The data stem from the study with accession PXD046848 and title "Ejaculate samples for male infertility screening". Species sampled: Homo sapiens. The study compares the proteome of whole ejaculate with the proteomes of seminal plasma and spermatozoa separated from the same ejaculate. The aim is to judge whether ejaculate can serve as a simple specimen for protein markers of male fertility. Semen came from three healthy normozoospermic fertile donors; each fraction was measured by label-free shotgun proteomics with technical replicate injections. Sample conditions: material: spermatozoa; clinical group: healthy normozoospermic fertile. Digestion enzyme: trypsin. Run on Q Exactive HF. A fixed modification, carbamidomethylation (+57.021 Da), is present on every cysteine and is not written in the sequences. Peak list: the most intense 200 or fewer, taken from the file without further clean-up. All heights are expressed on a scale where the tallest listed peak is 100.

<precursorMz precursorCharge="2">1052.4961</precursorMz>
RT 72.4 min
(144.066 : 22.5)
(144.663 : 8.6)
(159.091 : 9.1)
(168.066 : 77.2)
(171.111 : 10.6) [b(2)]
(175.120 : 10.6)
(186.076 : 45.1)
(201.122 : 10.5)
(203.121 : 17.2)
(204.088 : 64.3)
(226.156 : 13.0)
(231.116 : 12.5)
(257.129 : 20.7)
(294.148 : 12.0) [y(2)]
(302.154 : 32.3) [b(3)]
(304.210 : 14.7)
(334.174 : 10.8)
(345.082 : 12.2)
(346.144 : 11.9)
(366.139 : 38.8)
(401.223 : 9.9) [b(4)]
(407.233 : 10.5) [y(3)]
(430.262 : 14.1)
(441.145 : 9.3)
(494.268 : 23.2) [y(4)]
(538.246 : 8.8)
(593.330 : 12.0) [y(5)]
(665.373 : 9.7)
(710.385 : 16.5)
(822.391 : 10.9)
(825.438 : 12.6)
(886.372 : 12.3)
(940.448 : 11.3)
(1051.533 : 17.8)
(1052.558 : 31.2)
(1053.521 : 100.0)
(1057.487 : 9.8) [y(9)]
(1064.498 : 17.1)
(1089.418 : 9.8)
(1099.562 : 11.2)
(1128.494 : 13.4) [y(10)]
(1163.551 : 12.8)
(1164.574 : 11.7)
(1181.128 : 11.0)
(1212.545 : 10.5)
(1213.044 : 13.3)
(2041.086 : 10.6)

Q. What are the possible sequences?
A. GLMVYANQVASDMMVSLM(ox)K
Estimated confidence: 99%

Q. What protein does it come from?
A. A-kinase anchor protein 4 (AKAP4, Q5JQC9), residues 332 to 350.

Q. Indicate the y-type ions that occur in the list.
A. y2, y3, y4, y5, y9 and y10.

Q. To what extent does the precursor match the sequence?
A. Using the theoretical m/z of 1052.5009, one obtains an error of -4.6 ppm.

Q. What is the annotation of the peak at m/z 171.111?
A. The peak at m/z 171.111 comes from b(2), that is, the first 2 residues (GL), charge 1+.